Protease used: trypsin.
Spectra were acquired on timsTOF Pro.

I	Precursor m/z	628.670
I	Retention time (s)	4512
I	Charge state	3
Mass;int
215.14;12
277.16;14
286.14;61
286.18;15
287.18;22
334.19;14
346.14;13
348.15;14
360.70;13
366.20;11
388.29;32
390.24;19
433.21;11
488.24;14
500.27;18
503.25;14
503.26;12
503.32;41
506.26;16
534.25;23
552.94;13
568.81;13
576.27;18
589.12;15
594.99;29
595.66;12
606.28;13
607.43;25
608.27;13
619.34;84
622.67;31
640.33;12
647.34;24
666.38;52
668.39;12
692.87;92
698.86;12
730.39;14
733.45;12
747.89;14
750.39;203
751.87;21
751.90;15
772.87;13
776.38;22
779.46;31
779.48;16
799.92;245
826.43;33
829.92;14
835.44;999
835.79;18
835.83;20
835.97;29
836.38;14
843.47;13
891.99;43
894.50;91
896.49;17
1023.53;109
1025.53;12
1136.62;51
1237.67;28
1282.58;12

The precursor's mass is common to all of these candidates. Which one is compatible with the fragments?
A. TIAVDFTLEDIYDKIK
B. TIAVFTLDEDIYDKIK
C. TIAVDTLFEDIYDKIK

Option A: TIAVDFTLEDIYDKIK.

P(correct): 0.99
Fragment annotation: 388.29 (y3), 503.32 (y4), 666.38 (y5), 779.46 (y6), 390.24 (y6++), 894.50 (y7), 1023.53 (y8), 1136.62 (y9), 568.81 (y9++), 1237.67 (y10), 619.34 (y10++), 692.87 (y11++), 750.39 (y12++), 799.92 (y13++), 835.44 (y14++), 891.99 (y15++), 594.99 (y15+++), 215.14 (b2), 286.18 (b3), 500.27 (b5), 647.34 (b6), 503.26 (y8-H2O++), 826.43 (y14-H2O++), 730.39 (b7-H2O), 843.47 (b8-H2O), 622.67 (precursor-H2O+++), 277.16 (IY internal), 286.14 (AVD internal), 433.21 (AVDF internal)